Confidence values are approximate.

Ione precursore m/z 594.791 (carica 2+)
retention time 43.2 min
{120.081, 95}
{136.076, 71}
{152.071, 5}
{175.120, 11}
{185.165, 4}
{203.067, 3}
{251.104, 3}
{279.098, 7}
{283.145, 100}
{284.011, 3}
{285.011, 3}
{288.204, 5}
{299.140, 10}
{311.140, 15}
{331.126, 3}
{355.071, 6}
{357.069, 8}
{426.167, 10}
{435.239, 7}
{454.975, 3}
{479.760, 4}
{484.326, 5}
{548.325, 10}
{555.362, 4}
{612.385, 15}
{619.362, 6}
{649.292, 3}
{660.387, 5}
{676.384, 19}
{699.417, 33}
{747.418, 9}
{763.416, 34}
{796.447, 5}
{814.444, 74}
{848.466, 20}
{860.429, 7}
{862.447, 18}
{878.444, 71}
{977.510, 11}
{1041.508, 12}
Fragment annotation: y1 (175.12), y2 (288.20), y3 (435.24), y4 (548.33), y5 (619.36), y6 (676.38), y7 (763.42), y8 (878.44), y9 (1041.51), b2 (311.14), b3 (426.17), y4-CH4SO (484.33), y5-CH4SO (555.36), y6-CH4SO (612.39), y7-CH4SO (699.42), y8-CH4SO (814.44), y8-H2O (860.43), y9-CH4SO (977.51), a2 (283.15), int(DS) (203.07), int(YD-CO) (251.10), int(YD) (279.10), int(DSGA) (331.13), imm F (120.08), imm Y (136.08)
Sequences that fit:
- FYDSGAIM[Oxidation]LR, 99%
PTMs: oxidation on M8
Formula: C53H81N13O16S
Calculated mass: 1187.5645 Da
Protein: RUN domain-containing protein 3A (RUNDC3A, Q59EK9)
Location: 155-164
Order taken from the database: none

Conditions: The sample is from Homo sapiens. The digesting enzyme was trypsin. Frag. method: HCD.